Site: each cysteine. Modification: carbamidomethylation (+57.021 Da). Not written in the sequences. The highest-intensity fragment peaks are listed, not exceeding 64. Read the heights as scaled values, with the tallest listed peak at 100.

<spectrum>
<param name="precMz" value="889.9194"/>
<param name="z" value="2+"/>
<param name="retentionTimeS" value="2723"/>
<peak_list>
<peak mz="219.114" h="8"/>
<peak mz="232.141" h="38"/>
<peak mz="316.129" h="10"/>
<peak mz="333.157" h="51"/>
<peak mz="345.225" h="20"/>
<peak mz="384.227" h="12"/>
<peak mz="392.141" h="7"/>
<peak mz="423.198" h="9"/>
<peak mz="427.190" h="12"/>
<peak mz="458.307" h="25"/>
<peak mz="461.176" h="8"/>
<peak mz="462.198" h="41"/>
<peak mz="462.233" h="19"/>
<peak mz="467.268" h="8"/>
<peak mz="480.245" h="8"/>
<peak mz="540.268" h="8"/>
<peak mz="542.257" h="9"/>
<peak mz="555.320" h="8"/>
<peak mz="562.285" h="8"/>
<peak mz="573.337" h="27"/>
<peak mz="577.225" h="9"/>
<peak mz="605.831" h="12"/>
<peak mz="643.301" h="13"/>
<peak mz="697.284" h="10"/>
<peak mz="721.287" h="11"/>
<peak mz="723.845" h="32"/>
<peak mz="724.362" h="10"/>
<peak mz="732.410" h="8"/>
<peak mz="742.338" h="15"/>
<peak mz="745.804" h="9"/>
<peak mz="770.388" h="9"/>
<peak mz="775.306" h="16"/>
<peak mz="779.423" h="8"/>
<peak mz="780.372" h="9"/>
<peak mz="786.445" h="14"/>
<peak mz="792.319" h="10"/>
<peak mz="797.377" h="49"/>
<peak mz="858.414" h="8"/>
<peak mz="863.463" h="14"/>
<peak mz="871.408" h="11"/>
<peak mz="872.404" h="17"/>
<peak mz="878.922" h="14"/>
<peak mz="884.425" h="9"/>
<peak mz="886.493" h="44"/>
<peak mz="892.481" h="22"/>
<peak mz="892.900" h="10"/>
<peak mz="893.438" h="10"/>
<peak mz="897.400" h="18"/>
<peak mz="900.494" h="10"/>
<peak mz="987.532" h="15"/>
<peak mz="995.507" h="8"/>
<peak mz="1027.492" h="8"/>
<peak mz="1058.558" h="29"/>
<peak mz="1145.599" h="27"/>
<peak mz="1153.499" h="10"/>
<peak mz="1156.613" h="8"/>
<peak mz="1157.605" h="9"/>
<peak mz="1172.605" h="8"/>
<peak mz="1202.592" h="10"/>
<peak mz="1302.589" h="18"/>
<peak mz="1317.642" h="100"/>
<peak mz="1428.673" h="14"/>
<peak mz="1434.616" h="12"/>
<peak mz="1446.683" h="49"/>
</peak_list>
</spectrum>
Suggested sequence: NAFEN[Deamidated]GSASNNVDLIGR [secure, 99%]
Modifications: deamidation on N5
Elemental formula: C73H115N23O29
Backbone bonds with an ion: 13 of 16
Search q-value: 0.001
Observed mass: 1777.824 Da
Residues whose order the peaks leave open: N1-A2, N11-V12, G16-R17
Labelled peaks: 1317.642 is y13, 333.157 is b3, 797.377 is y15++, 1446.683 is y14, 462.198 is b4, 232.141 is y2, 723.845 is y14++, 1058.558 is y10, 573.337 is y5, 1145.599 is y11, 458.307 is y4, 345.225 is y3, 987.532 is y9, 786.445 is y7, 1428.673 is y14-H2O, 1434.616 is b14, 721.287 is b7, 316.129 is b3-NH3, 900.494 is y8, 792.319 is b8, 577.225 is b5, 555.320 is y5-H2O, 219.114 is int. AF

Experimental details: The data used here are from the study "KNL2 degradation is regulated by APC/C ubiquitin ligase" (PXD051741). In terms of species, the sample is from Arabidopsis thaliana. The sample: extract: IgG bead affinity purification, in-gel tryptic digest. Digest: trypsin. Data were collected on maXis.